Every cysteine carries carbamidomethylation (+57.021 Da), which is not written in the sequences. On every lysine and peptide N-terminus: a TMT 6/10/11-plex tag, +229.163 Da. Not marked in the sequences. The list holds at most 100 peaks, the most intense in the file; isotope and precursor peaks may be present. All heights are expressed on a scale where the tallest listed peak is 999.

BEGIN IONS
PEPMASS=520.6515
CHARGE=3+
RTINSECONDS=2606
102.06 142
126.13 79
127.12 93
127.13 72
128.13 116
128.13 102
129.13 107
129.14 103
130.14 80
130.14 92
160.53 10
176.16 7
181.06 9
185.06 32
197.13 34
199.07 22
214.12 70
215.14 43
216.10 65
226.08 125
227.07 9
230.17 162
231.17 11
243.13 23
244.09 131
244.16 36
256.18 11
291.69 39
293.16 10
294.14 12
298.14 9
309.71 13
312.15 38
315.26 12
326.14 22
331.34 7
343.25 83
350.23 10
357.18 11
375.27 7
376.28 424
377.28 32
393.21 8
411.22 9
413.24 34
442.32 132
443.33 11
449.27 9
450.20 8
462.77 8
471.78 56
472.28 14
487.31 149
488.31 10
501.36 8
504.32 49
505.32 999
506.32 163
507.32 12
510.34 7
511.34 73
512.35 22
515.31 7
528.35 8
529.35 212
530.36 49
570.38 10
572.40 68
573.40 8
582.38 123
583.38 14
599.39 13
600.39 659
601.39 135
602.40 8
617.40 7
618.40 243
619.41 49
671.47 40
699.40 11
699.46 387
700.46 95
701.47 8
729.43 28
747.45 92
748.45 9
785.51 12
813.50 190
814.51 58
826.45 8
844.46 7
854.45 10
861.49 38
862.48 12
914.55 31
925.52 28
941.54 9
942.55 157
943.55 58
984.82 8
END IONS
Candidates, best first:
- LVSAVNEIEK - 99%
Formula: C64[13C]8H124N14[15N]2O21 | Explained intensity: 93% | Bonds covered: 9 of 9 | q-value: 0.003 | Neutral mass: 1558.933 Da
Fragment ions: 376.28 y1+; 505.32 y2+; 618.40 y3+; 309.71 y3++; 747.45 y4+; 861.49 y5+; 343.25 b1+; 442.32 b2+; 529.35 b3+; 600.39 b4+; 699.46 b5+; 813.50 b6+; 942.55 b7+; 487.31 y2-H2O+; 244.16 y2-H2O++; 729.43 y4-H2O+; 844.46 y5-NH3+; 471.78 y6-H2O++; 511.34 b3-H2O+; 582.38 b4-H2O+; 925.52 b7-NH3+; 315.26 a1+; 501.36 a3+; 572.40 a4+; 671.47 a5+; 785.51 a6+; 914.55 a7+; 214.12 internal-VN; 215.14 internal-EI-CO; 216.10 internal-NE-CO; 226.08 internal-NE-H2O; 243.13 internal-EI; 244.09 internal-NE; 357.18 internal-NEI; 102.06 imm. E; 230.17 whole tag; 126.13 tag reporter; 127.12 tag reporter; 127.13 tag reporter; 128.13 tag reporter; 128.13 tag reporter; 129.13 tag reporter; 129.14 tag reporter; 130.14 tag reporter; 130.14 tag reporter; 231.17 whole tag isotope; 377.28 y1+ isotope; 443.33 b2+ isotope; 472.28 y6-H2O++ isotope; 488.31 y2-H2O+ isotope; 506.32 y2+ isotope; 507.32 y2+ 2nd isotope; 512.35 b3-H2O+ isotope; 530.36 b3+ isotope; 573.40 a4+ isotope; 583.38 b4-H2O+ isotope; 601.39 b4+ isotope; 602.40 b4+ 2nd isotope; 619.41 y3+ isotope; 700.46 b5+ isotope; 701.47 b5+ 2nd isotope; 748.45 y4+ isotope; 814.51 b6+ isotope; 862.48 y5+ isotope; 943.55 b7+ isotope

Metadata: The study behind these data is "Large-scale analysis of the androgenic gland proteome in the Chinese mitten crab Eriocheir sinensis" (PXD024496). Organism: Eriocheir sinensis. Sample details: material: androgenic gland. The proteins were cleaved with trypsin. Fragment spectra were generated by HCD and measured on Q Exactive HF.